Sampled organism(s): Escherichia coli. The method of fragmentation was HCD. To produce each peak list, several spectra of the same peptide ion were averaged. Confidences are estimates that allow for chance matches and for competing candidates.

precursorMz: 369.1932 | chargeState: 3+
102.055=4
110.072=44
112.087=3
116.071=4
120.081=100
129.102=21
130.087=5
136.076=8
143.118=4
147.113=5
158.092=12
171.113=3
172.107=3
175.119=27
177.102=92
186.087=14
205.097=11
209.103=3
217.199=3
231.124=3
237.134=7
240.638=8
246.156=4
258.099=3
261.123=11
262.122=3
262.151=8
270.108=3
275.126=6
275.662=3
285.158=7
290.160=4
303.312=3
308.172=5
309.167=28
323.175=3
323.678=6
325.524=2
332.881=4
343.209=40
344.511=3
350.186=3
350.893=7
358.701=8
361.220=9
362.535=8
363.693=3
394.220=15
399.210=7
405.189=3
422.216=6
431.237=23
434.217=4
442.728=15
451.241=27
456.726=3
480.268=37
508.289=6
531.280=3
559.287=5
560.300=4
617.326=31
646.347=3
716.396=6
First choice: GFNAVHHPAR
Est. probability: 99%
Formula: C49H72N18O12; Theoretical neutral mass: 1104.5577 Da; Share of listed intensity explained: 74%; Bond coverage: 8 of 9; From protein: Erythronate-4-phosphate dehydrogenase (pdxB, P05459); Residues: 369-378; Order not fixed by the main ion series: G1-F2
Annotation: 175.119 y1; 246.156 y2; 343.209 y3; 172.107 y3²⁺; 480.268 y4; 240.638 y4²⁺; 617.326 y5; 309.167 y5²⁺; 716.396 y6; 358.701 y6²⁺; 394.220 y7²⁺; 451.241 y8²⁺; 205.097 b2; 158.092 y1-NH3; 350.186 y6-NH3²⁺; 442.728 y8-NH3²⁺; 177.102 a2; 143.118 AV-CO internal; 171.113 AV internal; 186.087 NA internal; 237.134 VH internal; 262.122 FN internal; 275.126 HH internal; 285.158 NAV internal; 308.172 AVH internal; 422.216 NAVH internal; 110.072 H immonium; 112.087 R-NH3 immonium; 120.081 F immonium